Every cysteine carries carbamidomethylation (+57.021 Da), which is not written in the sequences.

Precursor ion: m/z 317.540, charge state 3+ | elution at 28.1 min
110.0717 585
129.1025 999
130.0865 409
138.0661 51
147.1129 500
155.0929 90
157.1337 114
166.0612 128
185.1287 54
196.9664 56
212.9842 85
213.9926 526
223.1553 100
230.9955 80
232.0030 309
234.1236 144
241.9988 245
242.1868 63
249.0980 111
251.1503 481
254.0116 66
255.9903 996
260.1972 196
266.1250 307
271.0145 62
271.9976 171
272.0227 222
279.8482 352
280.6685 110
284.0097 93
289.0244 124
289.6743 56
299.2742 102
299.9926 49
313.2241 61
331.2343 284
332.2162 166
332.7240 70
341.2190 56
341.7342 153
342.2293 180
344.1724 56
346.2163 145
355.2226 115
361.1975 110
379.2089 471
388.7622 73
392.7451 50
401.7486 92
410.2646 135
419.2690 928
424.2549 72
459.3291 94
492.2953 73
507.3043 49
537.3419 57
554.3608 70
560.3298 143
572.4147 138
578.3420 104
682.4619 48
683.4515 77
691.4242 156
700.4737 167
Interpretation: LHQLKALK
Posterior probability: 0.90
Matched intensity: 57%
Protein: Mitochondrial tRNA methylthiotransferase CDK5RAP1 (CDK5RAP1, Q96SZ6)
Neutral mass: 949.598 Da
Residues whose order the peaks leave open: none
Labelled peaks: 129.1025 y1-H2O, 419.2690 y7++, 110.0717 imm. H, 147.1129 y1, 251.1503 b2, 379.2089 b3, 130.0865 y1-NH3, 279.8482 y7+++, 266.1250 int. HQ, 331.2343 y3, 260.1972 y2, 342.2293 y6-NH3++, 700.4737 y6, 691.4242 b6, 346.2163 b6++, 572.4147 y5, 157.1337 int. AL-CO, 361.1975 b3-H2O, 223.1553 a2, 459.3291 y4, 683.4515 y6-NH3, 492.2953 b4, 242.1868 y2-H2O, 313.2241 y3-H2O, 185.1287 int. AL, 507.3043 int. HQLK

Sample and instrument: The sample was taken from Homo sapiens. The peptides result from digestion with trypsin. The peptide ions were fragmented by HCD.